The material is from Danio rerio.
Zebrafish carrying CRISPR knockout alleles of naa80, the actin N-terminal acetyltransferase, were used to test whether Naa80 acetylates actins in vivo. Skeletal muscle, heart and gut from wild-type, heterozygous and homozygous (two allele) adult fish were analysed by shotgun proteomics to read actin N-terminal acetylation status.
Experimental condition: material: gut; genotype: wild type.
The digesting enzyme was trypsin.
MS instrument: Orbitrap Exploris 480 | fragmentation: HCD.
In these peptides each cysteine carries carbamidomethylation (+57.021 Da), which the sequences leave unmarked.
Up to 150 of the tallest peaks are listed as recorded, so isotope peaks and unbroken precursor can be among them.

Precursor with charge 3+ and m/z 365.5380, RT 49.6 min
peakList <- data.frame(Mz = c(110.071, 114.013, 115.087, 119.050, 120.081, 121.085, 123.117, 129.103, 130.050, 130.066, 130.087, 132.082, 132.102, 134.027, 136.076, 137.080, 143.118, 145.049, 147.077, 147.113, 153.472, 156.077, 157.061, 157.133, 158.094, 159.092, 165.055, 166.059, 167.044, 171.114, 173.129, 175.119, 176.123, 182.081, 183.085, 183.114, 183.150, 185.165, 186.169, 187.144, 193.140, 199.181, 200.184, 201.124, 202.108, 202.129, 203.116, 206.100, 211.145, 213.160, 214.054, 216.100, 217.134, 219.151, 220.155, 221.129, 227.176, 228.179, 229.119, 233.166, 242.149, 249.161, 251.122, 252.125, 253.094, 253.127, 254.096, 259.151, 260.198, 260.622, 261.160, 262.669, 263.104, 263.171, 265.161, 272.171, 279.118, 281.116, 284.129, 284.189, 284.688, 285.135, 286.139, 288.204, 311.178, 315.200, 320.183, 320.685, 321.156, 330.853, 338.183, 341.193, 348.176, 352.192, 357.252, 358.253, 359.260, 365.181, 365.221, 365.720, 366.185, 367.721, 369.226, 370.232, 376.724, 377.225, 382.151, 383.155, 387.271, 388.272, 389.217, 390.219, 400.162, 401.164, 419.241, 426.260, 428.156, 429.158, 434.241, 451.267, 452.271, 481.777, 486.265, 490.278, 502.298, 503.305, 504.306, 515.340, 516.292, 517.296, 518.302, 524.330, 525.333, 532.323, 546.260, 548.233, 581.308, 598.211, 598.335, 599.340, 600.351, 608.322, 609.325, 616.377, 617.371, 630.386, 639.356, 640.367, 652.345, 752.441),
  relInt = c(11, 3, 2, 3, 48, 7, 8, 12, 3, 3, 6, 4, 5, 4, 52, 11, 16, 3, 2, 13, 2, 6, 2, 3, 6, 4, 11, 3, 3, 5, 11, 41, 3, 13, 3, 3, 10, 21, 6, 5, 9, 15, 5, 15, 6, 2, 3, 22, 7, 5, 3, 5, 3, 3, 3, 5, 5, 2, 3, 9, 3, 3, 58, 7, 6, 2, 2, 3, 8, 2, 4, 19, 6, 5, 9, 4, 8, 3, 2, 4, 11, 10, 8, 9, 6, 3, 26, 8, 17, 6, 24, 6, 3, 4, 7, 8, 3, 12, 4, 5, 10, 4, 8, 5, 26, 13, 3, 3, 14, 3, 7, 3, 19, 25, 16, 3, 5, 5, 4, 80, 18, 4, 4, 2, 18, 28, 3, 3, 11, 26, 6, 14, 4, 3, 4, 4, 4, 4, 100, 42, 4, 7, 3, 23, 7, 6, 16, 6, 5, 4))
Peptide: NEVLDHVLR
ID confidence: 99%
Chemical formula: C47H79N15O15 | Calculated monoisotopic mass: 1093.5880 Da | Mass error: +3.8 ppm | Cleavages seen: 7 of 8 | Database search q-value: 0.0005 | Protein: Cytoplasmic dynein 1 heavy chain 1 (dync1h1, Q2LEK1) | Position in protein: 2912-2920 | Measured neutral mass: 1093.592 Da | Cleavage: one end was not made by the enzyme | Residues whose order the peaks leave open: N1-E2
Marked peaks: 110.071 is immonium H | 158.094 is y1-17 | 175.119 is y1 | 176.123 is y1+i | 216.100 is a2 | 262.669 is y4^2 | 263.171 is y4^2+i | 288.204 is y2 | 311.178 is y5-18^2 | 320.183 is y5^2 | 320.685 is y5^2+i | 367.721 is y6-18^2 | 376.724 is y6^2 | 377.225 is y6^2+i | 387.271 is y3 | 388.272 is y3+i | 426.260 is y7^2 | 481.777 is y8-18^2 | 524.330 is y4 | 525.333 is y4+i | 639.356 is y5 | 752.441 is y6